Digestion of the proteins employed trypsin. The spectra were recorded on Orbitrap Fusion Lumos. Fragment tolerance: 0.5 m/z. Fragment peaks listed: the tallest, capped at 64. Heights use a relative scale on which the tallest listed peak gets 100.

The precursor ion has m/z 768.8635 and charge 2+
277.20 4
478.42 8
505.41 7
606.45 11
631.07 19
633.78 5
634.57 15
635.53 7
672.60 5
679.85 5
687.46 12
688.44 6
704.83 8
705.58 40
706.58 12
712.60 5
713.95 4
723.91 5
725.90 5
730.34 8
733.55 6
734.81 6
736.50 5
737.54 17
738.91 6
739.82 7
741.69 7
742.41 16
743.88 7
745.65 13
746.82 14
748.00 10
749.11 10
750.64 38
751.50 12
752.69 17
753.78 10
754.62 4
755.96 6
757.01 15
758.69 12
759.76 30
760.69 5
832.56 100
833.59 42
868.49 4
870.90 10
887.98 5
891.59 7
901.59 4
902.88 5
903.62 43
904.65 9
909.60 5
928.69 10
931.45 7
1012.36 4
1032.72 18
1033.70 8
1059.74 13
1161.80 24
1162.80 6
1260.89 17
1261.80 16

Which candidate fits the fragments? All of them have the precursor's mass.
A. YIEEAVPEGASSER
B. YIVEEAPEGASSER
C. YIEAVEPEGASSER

Result: B, YIVEEAPEGASSER. The counts of b and y ions that match are 10 for A, 15 for B and 10 for C.

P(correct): 99%
Annotation: 478.42 = y_4; 606.45 = y_6 +GA; 832.56 = y_8 +PE; 903.62 = y_9 +A; 1032.72 = y_10 +E; 1161.80 = y_11 +E; 1260.89 = y_12 +V; 631.07 = y_12++; 505.41 = b_4; 634.57 = b_5 +E; 705.58 = b_6 +A; 1059.74 = b_10; 687.46 = b_6-H2O or y_13++; 635.53 = b_5 M+1; 706.58 = b_6 M+1; 833.59 = y_8 M+1; 904.65 = y_9 M+1; 1033.70 = y_10 M+1; 1162.80 = y_11 M+1; 1261.80 = y_12 M+1